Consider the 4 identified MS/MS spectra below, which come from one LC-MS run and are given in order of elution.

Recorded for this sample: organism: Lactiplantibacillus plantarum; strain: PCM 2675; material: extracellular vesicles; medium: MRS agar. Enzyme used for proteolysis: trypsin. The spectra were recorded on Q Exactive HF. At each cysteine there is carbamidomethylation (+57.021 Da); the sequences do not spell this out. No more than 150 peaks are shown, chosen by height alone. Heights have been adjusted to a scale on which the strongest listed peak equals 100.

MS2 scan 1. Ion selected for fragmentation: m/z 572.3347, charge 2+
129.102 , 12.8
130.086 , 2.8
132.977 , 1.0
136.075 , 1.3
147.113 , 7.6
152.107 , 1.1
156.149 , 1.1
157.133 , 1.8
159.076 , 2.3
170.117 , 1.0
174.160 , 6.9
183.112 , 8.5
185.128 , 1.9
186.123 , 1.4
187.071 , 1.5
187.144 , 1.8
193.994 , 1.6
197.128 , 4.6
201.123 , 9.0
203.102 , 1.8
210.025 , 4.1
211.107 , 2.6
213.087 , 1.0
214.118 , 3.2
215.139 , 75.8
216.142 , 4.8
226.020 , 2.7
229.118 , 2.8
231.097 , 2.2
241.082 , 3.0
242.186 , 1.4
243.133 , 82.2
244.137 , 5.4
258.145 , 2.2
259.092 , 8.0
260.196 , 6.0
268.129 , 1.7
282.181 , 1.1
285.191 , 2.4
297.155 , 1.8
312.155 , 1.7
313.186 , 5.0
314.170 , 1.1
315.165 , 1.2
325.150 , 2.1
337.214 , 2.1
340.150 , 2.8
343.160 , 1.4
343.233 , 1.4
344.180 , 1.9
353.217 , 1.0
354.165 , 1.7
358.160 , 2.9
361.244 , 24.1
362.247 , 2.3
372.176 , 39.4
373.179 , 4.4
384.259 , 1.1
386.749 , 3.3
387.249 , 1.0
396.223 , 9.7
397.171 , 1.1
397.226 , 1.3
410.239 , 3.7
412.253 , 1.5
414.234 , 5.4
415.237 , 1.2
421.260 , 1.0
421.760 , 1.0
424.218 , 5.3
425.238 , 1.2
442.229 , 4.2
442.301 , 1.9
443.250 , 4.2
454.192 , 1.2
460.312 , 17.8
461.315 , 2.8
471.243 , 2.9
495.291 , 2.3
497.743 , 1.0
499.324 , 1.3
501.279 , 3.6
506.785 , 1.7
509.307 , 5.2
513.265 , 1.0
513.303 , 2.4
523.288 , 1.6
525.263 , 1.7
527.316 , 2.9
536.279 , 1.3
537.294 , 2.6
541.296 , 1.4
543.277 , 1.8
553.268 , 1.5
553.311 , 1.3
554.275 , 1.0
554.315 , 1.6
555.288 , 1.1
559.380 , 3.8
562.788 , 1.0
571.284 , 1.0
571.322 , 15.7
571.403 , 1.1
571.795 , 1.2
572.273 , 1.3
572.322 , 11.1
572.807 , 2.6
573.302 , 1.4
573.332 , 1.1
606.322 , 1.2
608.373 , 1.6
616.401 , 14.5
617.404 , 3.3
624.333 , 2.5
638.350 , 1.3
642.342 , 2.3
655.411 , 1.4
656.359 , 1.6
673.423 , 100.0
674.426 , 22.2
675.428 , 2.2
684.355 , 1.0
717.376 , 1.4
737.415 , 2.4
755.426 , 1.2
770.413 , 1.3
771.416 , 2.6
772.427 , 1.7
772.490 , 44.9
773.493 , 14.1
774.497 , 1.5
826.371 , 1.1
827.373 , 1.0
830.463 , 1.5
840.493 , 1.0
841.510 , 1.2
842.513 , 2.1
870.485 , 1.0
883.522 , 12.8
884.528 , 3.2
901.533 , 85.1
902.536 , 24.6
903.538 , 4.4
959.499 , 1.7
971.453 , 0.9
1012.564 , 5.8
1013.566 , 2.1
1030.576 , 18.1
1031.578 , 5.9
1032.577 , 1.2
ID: LEEVGGVVTLK
P(correct): 99%
Other candidates: n/a
Monoisotopic mass: 1142.6547 Da
Mass error: +0.1 ppm
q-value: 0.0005
Fragment matches: 147.113 y1; 260.196 y2; 361.244 y3; 460.312 y4; 559.380 y5; 616.401 y6; 673.423 y7; 337.214 y7²⁺; 772.490 y8; 386.749 y8²⁺; 901.533 y9; 1030.576 y10; 243.133 b2; 372.176 b3; 471.243 b4; 684.355 b7; 129.102 y1-H2O; 130.086 y1-NH3; 242.186 y2-H2O; 343.233 y3-H2O; 442.301 y4-H2O; 655.411 y7-H2O; 883.522 y9-H2O; 1012.564 y10-H2O; 506.785 y10-H2O²⁺; 354.165 b3-H2O; 215.139 a2; 344.180 a3; 443.250 a4; 656.359 a7; 183.112 internal VT-H2O; 201.123 internal VT; 211.107 internal EV-H2O; 214.118 internal VGG; 229.118 internal EV; 231.097 internal EE-CO; 241.082 internal EE-H2O; 259.092 internal EE; 313.186 internal VGGV; 340.150 internal EEV-H2O; 343.160 internal EVGG; 358.160 internal EEV; 216.142 a2 M+1; 244.137 b2 M+1; 362.247 y3 M+1; 373.179 b3 M+1; 387.249 y8²⁺ M+1; 461.315 y4 M+1; 617.404 y6 M+1; 674.426 y7 M+1; 675.428 y7 M+2; 773.493 y8 M+1; 774.497 y8 M+2; 884.528 y9-H2O M+1; 902.536 y9 M+1; 903.538 y9 M+2; 1013.566 y10-H2O M+1; 1031.578 y10 M+1; 1032.577 y10 M+2

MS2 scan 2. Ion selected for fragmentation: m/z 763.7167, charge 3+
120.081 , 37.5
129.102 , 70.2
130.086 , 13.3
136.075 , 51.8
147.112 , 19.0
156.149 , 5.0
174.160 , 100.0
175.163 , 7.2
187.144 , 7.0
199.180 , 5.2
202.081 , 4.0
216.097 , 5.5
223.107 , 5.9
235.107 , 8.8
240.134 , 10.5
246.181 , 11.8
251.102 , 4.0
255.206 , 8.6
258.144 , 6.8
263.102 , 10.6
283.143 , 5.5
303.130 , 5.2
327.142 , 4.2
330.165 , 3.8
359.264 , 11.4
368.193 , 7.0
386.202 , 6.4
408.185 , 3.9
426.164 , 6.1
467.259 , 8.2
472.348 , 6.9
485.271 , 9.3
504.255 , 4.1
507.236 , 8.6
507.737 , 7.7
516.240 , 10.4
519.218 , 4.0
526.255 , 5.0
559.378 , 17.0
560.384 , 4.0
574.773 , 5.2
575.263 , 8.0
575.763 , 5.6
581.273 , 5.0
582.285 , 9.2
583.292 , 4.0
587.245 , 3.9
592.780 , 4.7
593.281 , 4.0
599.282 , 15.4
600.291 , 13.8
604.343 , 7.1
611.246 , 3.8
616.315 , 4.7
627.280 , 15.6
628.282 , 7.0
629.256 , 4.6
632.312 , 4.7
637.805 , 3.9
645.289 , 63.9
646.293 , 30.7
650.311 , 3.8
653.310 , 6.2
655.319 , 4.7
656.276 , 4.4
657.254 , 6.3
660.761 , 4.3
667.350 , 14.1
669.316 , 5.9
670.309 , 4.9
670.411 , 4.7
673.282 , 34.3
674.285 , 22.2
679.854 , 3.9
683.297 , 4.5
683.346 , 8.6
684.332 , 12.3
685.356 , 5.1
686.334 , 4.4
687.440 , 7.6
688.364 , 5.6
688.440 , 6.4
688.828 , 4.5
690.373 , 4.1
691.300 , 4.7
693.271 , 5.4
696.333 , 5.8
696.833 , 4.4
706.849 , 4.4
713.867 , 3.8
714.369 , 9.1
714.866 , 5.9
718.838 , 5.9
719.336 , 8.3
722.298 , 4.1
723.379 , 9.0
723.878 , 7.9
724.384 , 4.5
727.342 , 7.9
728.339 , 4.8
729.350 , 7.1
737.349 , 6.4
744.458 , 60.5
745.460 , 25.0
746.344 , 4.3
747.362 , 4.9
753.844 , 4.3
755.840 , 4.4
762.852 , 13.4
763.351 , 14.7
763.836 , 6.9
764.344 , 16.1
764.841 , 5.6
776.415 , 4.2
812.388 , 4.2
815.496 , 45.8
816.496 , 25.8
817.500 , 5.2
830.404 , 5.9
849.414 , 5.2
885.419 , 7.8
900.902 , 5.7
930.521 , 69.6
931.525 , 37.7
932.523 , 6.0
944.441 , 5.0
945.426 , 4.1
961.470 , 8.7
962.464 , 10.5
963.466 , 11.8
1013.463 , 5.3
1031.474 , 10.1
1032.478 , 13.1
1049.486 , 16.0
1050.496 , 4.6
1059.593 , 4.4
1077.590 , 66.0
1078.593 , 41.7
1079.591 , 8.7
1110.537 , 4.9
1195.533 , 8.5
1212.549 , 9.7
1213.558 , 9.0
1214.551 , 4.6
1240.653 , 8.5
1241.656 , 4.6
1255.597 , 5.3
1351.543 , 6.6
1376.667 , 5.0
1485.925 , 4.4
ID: EKQVDFTNSYFDAGQSLLVK
P(correct): 99%
Other candidates: n/a
Monoisotopic mass: 2288.1325 Da
Mass error: -1.8 ppm
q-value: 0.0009
Fragment matches: 147.112 y1; 246.181 y2; 359.264 y3; 472.348 y4; 559.378 y5; 687.440 y6; 744.458 y7; 815.496 y8; 930.521 y9; 1077.590 y10; 1240.653 y11; 258.144 b2; 386.202 b3; 485.271 b4; 747.362 b6; 1049.486 b9; 1212.549 b10; 129.102 y1-H2O; 130.086 y1-NH3; 670.411 y6-NH3; 240.134 b2-H2O; 368.193 b3-H2O; 467.259 b4-H2O; 582.285 b5-H2O; 729.350 b6-H2O; 830.404 b7-H2O; 944.441 b8-H2O; 945.426 b8-NH3; 1031.474 b9-H2O; 516.240 b9-H2O²⁺; 1195.533 b10-NH3; 202.081 internal NS; 216.097 internal TN; 223.107 internal SY-CO; 235.107 internal DF-CO; 251.102 internal SY; 263.102 internal DF; 303.130 internal TNS; 426.164 internal YFD; 120.081 immonium F; 136.075 immonium Y; 560.384 y5 M+1; 583.292 b5-H2O M+1; 688.440 y6 M+1; 745.460 y7 M+1; 816.496 y8 M+1; 817.500 y8 M+2; 931.525 y9 M+1; 932.523 y9 M+2; 1032.478 b9-H2O M+1; 1050.496 b9 M+1; 1078.593 y10 M+1; 1079.591 y10 M+2; 1213.558 b10 M+1; 1214.551 b10 M+2; 1241.656 y11 M+1

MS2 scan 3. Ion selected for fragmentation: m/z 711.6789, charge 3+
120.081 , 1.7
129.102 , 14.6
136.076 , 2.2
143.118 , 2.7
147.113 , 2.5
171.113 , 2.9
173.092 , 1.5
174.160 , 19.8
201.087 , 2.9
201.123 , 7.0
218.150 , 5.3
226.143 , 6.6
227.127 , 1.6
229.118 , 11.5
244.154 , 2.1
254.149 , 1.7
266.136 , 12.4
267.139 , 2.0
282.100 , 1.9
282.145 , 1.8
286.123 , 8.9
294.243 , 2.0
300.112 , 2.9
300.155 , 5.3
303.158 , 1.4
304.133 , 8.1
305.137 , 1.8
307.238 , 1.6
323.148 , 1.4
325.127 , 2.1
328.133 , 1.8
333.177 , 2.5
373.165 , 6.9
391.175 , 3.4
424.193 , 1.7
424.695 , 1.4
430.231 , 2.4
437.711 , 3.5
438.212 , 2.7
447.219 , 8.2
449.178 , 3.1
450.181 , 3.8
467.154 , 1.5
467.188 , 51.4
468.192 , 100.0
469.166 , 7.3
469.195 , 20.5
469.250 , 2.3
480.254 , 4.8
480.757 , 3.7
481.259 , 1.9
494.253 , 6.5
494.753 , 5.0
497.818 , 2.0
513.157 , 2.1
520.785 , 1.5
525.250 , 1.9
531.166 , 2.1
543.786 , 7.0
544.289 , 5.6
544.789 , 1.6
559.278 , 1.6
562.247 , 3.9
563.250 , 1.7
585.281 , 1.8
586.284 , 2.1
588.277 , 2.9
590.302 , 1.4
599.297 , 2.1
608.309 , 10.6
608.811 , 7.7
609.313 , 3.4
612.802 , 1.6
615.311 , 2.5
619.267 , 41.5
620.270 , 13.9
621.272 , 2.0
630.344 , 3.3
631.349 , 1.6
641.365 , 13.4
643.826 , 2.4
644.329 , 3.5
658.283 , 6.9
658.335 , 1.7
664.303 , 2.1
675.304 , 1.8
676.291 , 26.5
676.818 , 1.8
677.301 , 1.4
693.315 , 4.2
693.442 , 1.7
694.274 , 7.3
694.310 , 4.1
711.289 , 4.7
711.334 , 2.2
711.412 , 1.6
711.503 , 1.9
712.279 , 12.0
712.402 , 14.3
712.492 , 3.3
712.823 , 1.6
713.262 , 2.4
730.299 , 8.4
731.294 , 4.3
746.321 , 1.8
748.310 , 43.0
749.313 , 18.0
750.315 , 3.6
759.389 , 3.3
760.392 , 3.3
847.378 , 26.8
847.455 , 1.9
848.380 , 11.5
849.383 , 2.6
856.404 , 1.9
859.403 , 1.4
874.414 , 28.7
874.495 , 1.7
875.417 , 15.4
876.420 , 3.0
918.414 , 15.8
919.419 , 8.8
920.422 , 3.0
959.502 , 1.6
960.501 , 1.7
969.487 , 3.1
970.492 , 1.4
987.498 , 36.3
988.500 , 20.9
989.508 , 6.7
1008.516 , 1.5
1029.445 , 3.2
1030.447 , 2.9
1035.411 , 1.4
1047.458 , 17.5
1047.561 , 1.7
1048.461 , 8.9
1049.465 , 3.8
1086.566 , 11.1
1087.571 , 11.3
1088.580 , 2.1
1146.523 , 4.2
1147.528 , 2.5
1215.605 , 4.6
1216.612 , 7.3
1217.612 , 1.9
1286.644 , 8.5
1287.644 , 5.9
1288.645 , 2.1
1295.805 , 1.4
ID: KSVDSLEDIVEAVEGDNDAK
P(correct): 99%
Other candidates: n/a
Monoisotopic mass: 2132.0121 Da
Mass error: +1.3 ppm
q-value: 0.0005
Fragment matches: 147.113 y1; 218.150 y2; 333.177 y3; 447.219 y4; 562.247 y5; 619.267 y6; 748.310 y7; 847.378 y8; 424.193 y8²⁺; 918.414 y9; 1047.458 y10; 1146.523 y11; 430.231 b4; 630.344 b6; 759.389 b7; 874.414 b8; 437.711 b8²⁺; 987.498 b9; 494.253 b9²⁺; 1086.566 b10; 543.786 b10²⁺; 1215.605 b11; 608.309 b11²⁺; 1286.644 b12; 643.826 b12²⁺; 129.102 y1-H2O; 201.123 y2-NH3; 730.299 y7-H2O; 1029.445 y10-H2O; 856.404 b8-H2O; 969.487 b9-H2O; 599.297 b11-H2O²⁺; 959.502 a9; 143.118 internal AV-CO; 171.113 internal AV; 173.092 internal EA-CO; 201.087 internal EA; 229.118 internal DI; 282.145 internal VEA-H2O; 300.155 internal VEA; 424.695 y8²⁺ M+1; 438.212 b8²⁺ M+1; 494.753 b9²⁺ M+1; 544.289 b10²⁺ M+1; 544.789 b10²⁺ M+2; 563.250 y5 M+1; 608.811 b11²⁺ M+1; 609.313 b11²⁺ M+2; 620.270 y6 M+1; 621.272 y6 M+2; 631.349 b6 M+1; 644.329 b12²⁺ M+1; 749.313 y7 M+1; 750.315 y7 M+2; 848.380 y8 M+1; 849.383 y8 M+2; 875.417 b8 M+1; 876.420 b8 M+2; 919.419 y9 M+1; 920.422 y9 M+2; 960.501 a9 M+1; 970.492 b9-H2O M+1; 988.500 b9 M+1; 989.508 b9 M+2; 1030.447 y10-H2O M+1; 1048.461 y10 M+1; 1049.465 y10 M+2; 1087.571 b10 M+1; 1088.580 b10 M+2; 1147.528 y11 M+1; 1287.644 b12 M+1; 1288.645 b12 M+2

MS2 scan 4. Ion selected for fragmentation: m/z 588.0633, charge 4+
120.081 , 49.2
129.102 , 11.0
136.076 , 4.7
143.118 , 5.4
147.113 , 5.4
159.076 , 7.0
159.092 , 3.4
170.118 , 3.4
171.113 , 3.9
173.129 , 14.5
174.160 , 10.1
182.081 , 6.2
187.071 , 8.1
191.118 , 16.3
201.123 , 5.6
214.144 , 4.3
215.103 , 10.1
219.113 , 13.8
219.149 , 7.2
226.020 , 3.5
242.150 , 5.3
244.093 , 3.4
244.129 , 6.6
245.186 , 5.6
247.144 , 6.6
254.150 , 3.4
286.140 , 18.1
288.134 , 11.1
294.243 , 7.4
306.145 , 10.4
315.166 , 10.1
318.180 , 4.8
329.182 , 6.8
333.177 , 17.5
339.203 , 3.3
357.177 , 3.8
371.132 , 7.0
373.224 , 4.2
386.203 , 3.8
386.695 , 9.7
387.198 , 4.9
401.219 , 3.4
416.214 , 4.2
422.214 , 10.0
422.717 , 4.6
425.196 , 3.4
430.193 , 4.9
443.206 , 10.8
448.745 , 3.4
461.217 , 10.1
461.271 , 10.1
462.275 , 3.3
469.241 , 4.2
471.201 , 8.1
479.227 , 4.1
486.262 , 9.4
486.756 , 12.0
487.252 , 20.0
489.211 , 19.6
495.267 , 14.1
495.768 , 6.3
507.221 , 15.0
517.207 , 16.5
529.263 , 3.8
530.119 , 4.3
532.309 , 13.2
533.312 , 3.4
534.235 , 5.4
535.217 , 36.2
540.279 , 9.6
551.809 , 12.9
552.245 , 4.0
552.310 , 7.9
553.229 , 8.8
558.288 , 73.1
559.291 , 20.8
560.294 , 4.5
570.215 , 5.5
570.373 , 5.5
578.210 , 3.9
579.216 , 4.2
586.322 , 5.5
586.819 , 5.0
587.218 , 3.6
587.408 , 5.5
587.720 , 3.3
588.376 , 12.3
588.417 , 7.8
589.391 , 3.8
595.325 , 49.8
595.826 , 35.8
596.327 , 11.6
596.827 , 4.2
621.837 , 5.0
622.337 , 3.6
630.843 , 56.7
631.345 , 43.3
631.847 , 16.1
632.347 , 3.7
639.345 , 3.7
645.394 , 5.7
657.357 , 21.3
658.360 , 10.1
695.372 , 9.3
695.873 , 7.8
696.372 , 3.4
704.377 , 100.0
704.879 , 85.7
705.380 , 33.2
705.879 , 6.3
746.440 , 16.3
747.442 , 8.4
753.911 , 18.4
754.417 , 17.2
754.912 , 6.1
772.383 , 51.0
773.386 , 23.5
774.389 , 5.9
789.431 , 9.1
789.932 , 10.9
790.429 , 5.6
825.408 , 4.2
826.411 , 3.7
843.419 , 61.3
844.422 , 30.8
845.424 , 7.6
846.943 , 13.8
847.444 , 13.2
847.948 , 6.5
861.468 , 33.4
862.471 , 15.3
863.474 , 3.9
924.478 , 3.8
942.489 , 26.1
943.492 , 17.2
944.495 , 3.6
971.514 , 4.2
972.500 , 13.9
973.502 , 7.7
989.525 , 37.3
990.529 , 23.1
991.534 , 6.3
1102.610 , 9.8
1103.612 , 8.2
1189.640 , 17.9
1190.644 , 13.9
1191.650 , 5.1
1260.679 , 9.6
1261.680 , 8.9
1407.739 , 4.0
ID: KDATAAVDAVFASIQDTLAKGEK
P(correct): 99%
Other candidates: n/a
Monoisotopic mass: 2348.2224 Da
Mass error: +0.7 ppm
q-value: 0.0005
Fragment matches: 147.113 y1; 333.177 y3; 461.271 y4; 532.309 y5; 645.394 y6; 746.440 y7; 861.468 y8; 989.525 y9; 495.267 y9²⁺; 1102.610 y10; 551.809 y10²⁺; 1189.640 y11; 595.325 y11²⁺; 1260.679 y12; 630.843 y12²⁺; 1407.739 y13; 704.377 y13²⁺; 753.911 y14²⁺; 789.431 y15²⁺; 846.943 y16²⁺; 244.129 b2; 315.166 b3; 416.214 b4; 487.252 b5; 558.288 b6; 657.357 b7; 329.182 b7²⁺; 772.383 b8; 386.695 b8²⁺; 843.419 b9; 422.214 b9²⁺; 942.489 b10; 129.102 y1-H2O; 971.514 y9-H2O; 972.500 y9-NH3; 486.262 y9-H2O²⁺; 486.756 y9-NH3²⁺; 586.322 y11-H2O²⁺; 621.837 y12-H2O²⁺; 695.372 y13-H2O²⁺; 469.241 b5-H2O; 540.279 b6-H2O; 639.345 b7-H2O; 825.408 b9-H2O; 924.478 b10-H2O; 143.118 internal AV-CO; 159.076 internal AS; 171.113 internal AV; 173.129 internal SI-CO; 187.071 internal DA; 191.118 internal FA-CO; 201.123 internal SI; 215.103 internal VD; 219.113 internal FA; 219.149 internal VF-CO; 242.150 internal IQ; 244.093 internal QD; 247.144 internal VF; 286.140 internal AVD; 288.134 internal FAS-H2O; 306.145 internal FAS; 318.180 internal AVF; 357.177 internal IQD; 386.203 internal AKGE; 120.081 immonium F; 387.198 b8²⁺ M+1; 422.717 b9²⁺ M+1; 462.275 y4 M+1; 495.768 y9²⁺ M+1; 533.312 y5 M+1; 552.310 y10²⁺ M+1; 559.291 b6 M+1; 560.294 b6 M+2; 586.819 y11-H2O²⁺ M+1; 595.826 y11²⁺ M+1; 596.327 y11²⁺ M+2; 596.827 y11²⁺ M+3; 622.337 y12-H2O²⁺ M+1; 631.345 y12²⁺ M+1; 631.847 y12²⁺ M+2; 632.347 y12²⁺ M+3; 658.360 b7 M+1; 695.873 y13-H2O²⁺ M+1; 696.372 y13-H2O²⁺ M+2; 704.879 y13²⁺ M+1; 705.380 y13²⁺ M+2; 705.879 y13²⁺ M+3; 747.442 y7 M+1; 754.417 y14²⁺ M+1; 754.912 y14²⁺ M+2; 773.386 b8 M+1; 774.389 b8 M+2; 789.932 y15²⁺ M+1; 790.429 y15²⁺ M+2; 826.411 b9-H2O M+1; 844.422 b9 M+1; 845.424 b9 M+2; 847.444 y16²⁺ M+1; 847.948 y16²⁺ M+2; 862.471 y8 M+1; 863.474 y8 M+2; 943.492 b10 M+1; 944.495 b10 M+2; 973.502 y9-NH3 M+1; 990.529 y9 M+1; 991.534 y9 M+2; 1103.612 y10 M+1; 1190.644 y11 M+1; 1191.650 y11 M+2; 1261.680 y12 M+1